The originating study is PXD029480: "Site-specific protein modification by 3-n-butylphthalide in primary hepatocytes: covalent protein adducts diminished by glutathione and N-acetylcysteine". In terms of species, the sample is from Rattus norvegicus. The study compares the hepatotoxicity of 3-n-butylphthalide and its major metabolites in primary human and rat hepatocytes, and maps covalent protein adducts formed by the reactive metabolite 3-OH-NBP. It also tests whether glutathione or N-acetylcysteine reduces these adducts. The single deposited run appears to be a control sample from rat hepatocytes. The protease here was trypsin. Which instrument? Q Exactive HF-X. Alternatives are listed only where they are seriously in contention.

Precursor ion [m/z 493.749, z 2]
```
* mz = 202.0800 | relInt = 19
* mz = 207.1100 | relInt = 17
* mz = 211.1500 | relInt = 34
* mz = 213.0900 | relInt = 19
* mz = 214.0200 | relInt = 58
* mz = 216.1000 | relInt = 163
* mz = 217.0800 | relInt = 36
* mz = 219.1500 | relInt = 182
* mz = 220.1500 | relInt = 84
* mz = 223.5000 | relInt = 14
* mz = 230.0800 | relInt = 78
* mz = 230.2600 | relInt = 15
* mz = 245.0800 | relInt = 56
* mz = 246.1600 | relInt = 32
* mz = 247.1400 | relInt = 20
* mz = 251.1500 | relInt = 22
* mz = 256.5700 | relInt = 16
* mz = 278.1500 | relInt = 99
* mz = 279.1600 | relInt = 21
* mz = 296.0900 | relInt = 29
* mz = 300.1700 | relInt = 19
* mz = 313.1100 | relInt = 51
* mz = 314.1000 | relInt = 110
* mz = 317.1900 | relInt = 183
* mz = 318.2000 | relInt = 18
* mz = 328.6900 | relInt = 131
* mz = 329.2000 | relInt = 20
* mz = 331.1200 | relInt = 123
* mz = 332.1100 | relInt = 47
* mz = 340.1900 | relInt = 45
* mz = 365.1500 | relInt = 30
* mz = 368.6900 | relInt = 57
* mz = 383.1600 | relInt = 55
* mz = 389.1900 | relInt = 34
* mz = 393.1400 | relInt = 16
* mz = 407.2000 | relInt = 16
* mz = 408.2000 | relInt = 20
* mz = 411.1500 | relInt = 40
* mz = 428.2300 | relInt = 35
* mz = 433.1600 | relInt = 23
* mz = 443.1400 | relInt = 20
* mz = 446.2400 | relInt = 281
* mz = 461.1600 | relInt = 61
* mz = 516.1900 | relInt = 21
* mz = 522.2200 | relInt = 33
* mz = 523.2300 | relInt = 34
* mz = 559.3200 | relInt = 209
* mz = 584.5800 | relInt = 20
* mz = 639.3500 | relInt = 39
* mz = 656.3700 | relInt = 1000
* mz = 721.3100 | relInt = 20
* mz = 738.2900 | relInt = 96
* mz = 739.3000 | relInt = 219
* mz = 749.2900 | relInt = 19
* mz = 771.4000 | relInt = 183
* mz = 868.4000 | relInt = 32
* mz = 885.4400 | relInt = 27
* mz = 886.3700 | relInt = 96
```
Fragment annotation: y2 at 246.1600; y3 at 317.1900; y4 at 446.2400; y5 at 559.3200; y6 at 656.3700; y6 2+ at 328.6900; y7 at 771.4000; y8 at 885.4400; b2 at 216.1000; b3 at 331.1200; y3-NH3 at 300.1700; y4-H2O at 428.2300; y6-NH3 at 639.3500; y8-NH3 at 868.4000; b3-H2O at 313.1100; b3-NH3 at 314.1000; b4-NH3 at 411.1500
Candidates, best first: {"TNDPLEAAR": "high, 99%"}
PTMs: none
Molecular formula: C40H67N13O16
Monoisotopic mass: 985.4829 Da
Explained intensity: 59%
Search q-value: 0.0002
Protein: Ornithine transcarbamylase, mitochondrial (Otc, P00481)
Species: Rattus norvegicus
Observed mass: 985.483 Da
Residues the ladder does not order: A8-R9